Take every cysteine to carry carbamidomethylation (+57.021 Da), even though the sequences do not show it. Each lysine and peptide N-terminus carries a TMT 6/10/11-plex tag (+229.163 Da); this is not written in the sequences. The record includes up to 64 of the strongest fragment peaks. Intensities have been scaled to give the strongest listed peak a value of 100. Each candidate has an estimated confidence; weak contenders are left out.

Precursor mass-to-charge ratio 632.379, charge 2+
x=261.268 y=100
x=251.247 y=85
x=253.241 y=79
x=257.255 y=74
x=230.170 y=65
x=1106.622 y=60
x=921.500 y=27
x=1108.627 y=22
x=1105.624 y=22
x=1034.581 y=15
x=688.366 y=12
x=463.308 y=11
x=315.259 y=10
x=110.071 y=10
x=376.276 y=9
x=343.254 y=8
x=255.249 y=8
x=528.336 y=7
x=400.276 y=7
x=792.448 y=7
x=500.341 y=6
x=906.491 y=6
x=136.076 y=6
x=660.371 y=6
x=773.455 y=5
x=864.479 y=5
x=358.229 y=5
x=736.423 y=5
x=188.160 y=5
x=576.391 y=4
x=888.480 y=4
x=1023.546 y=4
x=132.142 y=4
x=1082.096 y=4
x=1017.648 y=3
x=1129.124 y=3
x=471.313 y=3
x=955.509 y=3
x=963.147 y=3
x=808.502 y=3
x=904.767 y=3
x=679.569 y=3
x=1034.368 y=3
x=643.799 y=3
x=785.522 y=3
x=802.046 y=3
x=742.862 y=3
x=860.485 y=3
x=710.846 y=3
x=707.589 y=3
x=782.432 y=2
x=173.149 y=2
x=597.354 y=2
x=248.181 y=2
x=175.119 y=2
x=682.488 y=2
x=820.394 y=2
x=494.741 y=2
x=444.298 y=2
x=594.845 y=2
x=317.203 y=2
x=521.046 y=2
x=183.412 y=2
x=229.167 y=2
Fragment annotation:
mz,ion
376.276,y1
463.308,y2
576.391,y3
736.423,y4
864.479,y5
921.500,y6
343.254,b1
400.276,b2
528.336,b3
688.366,b4
888.480,b6
315.259,a1
500.341,a3
660.371,a4
860.485,a6
230.170,cleaved tag
Top hit: LGQCISK
P(correct): 45%
Other candidates: IGQCLSK (prob. 45%)
Observed mass: 1262.743 Da

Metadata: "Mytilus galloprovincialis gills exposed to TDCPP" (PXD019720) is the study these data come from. Sample source (organism): Mytilus galloprovincialis. Recorded for this sample: run type: fraction series; material: gills; mixed conditions: control, solvent control (acetone) and TDCPP 10 µg/L at 7 and 28 days; extract: high pH reversed-phase peptide fraction; fraction: fraction 7. Enzymatic digestion was performed using trypsin. Mass spectrometer used: LTQ Orbitrap Elite.